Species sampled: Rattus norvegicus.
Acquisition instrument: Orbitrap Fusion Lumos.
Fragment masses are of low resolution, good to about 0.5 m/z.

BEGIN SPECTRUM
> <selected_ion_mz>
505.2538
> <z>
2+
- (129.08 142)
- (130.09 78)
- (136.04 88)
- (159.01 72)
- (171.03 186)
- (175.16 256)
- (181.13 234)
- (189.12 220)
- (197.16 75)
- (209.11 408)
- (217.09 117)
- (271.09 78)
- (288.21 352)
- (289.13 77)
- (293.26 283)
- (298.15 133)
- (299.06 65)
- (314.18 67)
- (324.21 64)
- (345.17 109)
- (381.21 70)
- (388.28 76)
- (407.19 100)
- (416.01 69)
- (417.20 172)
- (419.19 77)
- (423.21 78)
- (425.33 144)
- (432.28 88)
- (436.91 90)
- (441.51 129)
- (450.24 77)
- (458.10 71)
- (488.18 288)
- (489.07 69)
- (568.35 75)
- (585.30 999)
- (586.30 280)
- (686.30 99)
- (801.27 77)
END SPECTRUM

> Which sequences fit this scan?
1. [Ammonia-loss]-QPDTPAELR [99%]

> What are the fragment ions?
y1 at 175.16; y2 at 288.21; y3 at 417.20; y4 at 488.18; y5 at 585.30; y5(2+) at 293.26; y6 at 686.30; y7 at 801.27; b2 at 209.11; b3 at 324.21; y2-17 at 271.09; y5-17 at 568.35; b4-18 at 407.19; a2 at 181.13; y4 13C at 489.07; y5 13C at 586.30

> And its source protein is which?
Maleylacetoacetate isomerase (Gstz1, P57113), residues 207 to 215.

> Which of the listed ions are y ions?
y1, y2, y3, y4, y5, y6 and y7.